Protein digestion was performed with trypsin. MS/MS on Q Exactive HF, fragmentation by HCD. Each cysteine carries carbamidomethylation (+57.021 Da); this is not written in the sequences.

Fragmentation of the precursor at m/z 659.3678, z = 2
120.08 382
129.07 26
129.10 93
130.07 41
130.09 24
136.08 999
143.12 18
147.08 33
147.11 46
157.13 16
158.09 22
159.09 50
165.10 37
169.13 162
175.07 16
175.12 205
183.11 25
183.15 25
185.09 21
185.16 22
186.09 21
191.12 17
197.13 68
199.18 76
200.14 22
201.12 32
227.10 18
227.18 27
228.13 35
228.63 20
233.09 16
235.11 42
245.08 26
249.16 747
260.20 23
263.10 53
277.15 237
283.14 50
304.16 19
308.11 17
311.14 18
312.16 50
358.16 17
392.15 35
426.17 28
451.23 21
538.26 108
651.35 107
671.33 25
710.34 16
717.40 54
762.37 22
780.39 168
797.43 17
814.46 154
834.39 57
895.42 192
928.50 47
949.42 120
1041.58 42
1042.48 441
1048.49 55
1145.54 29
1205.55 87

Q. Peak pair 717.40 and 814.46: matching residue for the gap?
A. The step is 97.06; proline (P) has residue mass 97.05 and matches it.

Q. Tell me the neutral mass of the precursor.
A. The neutral mass is 1316.721 Da, from (m/z − 1.00728) × 2.

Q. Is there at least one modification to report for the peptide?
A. No.

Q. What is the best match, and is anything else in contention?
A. YILNPPFLNAR
How sure: 99%
Alternatives: none

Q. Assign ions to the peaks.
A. 136.08 -> imm(Y) | 249.16 -> a2 | 120.08 -> imm(F) | 277.15 -> b2 | 175.12 -> y1 | 814.46 -> y7 | 199.18 -> int IL-CO | 717.40 -> y6 | 928.50 -> y8 | 1041.58 -> y9 | 228.13 -> int LN | 227.18 -> int IL | 200.14 -> int LN-CO | 158.09 -> y1-NH3 | 186.09 -> int NA | 797.43 -> y7-NH3
Probably mixed in: LYFDELSFER [z=2] - 304.16 -> y2 | 451.23 -> y3 | 538.26 -> y4 | 651.35 -> y5 | 780.39 -> y6 | 895.42 -> y7 | 1042.48 -> y8 | 1205.55 -> y9